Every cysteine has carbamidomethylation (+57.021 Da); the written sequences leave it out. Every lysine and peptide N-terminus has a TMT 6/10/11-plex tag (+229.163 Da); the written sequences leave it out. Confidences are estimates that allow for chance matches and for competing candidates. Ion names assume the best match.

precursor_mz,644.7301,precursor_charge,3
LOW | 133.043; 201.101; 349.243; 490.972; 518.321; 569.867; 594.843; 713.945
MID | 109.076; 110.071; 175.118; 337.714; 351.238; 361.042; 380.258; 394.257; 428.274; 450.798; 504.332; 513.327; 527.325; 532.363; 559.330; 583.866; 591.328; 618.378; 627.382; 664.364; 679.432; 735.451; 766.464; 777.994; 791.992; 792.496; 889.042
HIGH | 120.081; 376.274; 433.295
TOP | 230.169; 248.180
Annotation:
376.274,y1+ +K
433.295,y2+ +G
532.363,y3+ +V
679.432,y4+ +F
766.464,y5+ +S
351.238,b3++ +KGG
428.274,b5++ +PG
527.325,b7++ +PT
583.866,b8++ +L
627.382,b9++ +S
559.330,y9-NH3++
518.321,b7-H2O++
618.378,b9-H2O++
120.081,immonium F
230.169,whole tag
Rank 1: KGGPGPTLSFVGK (prob. 0.99)
Chemical formula: C81[13C]12H153N18[15N]3O22
Monoisotopic mass: 1931.1813 Da
Precursor error: -6.6 ppm
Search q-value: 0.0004
From protein: Telomerase RNA component interacting RNase (Trir, Q9D735)
Organism: Mus musculus

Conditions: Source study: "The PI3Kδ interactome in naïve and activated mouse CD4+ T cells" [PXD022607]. Material from Mus musculus was analysed. Sample conditions: material: CD4+ T cell blasts; extract: streptavidin affinity purification; mixed: p110δ-AviTag vs control pull-down, unstimulated vs TCR-stimulated. Proteins were digested with trypsin. The spectra come from Q Exactive Plus, and fragmentation was by HCD.